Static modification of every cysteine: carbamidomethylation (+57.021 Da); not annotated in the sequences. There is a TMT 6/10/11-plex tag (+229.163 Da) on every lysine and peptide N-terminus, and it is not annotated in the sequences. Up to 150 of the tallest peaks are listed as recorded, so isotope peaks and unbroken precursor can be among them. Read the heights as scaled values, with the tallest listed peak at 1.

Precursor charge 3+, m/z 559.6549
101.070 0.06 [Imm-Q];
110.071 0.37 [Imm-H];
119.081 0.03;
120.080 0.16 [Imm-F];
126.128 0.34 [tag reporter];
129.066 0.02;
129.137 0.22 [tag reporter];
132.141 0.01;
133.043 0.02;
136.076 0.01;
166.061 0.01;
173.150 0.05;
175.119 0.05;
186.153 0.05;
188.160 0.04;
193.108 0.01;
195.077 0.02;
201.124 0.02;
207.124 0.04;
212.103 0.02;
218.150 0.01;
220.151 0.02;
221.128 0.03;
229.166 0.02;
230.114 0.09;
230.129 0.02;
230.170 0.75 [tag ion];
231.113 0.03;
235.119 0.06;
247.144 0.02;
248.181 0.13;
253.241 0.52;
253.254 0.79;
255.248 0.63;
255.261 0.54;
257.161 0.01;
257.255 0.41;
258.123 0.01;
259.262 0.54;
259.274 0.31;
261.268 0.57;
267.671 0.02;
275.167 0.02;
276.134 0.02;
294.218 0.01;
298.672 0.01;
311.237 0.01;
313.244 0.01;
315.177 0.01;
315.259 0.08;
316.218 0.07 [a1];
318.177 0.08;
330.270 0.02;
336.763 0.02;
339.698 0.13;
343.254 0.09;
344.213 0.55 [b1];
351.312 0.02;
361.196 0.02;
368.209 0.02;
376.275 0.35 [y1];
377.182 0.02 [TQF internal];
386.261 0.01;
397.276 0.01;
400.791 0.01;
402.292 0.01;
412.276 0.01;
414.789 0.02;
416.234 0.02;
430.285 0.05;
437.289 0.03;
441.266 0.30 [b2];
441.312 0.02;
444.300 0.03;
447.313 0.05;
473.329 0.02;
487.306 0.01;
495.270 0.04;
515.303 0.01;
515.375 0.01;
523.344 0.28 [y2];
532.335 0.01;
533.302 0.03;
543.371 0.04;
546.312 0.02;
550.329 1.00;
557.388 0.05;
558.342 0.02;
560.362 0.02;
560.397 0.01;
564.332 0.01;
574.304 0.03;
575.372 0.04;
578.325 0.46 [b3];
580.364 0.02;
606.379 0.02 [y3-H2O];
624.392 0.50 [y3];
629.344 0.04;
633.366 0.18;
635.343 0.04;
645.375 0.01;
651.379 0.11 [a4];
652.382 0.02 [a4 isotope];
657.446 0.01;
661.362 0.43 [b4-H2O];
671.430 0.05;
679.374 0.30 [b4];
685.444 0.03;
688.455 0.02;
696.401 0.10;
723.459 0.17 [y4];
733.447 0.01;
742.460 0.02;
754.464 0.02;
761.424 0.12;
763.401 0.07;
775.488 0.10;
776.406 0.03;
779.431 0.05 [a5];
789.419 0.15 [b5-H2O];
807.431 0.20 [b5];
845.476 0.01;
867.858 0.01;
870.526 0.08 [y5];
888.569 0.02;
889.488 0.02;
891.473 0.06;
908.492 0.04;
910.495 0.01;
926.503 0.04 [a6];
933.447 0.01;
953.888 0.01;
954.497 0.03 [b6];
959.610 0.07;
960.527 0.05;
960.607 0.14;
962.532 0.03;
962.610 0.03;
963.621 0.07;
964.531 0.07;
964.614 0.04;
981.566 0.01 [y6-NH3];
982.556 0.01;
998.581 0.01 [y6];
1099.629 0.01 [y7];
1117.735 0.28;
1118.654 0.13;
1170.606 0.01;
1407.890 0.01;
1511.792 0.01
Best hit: NPHTQFVTFK
Assignment confidence: very high
Precursor error: -1.4 ppm; Precursor neutral mass: 1675.943 Da

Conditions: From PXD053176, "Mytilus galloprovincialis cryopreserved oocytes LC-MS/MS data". Sample from Mytilus galloprovincialis. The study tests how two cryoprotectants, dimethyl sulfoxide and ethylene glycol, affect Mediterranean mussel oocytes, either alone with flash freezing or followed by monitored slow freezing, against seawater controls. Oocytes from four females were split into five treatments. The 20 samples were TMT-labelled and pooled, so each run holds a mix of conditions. The sample: material: oocytes; multiplexed conditions: seawater control, DMSO 1.5 M, ethylene glycol 1.5 M, each cryoprotectant with flash freezing or monitored slow freezing; fraction: 7. Proteolytic enzyme: trypsin. Spectra were acquired on LTQ Orbitrap Elite.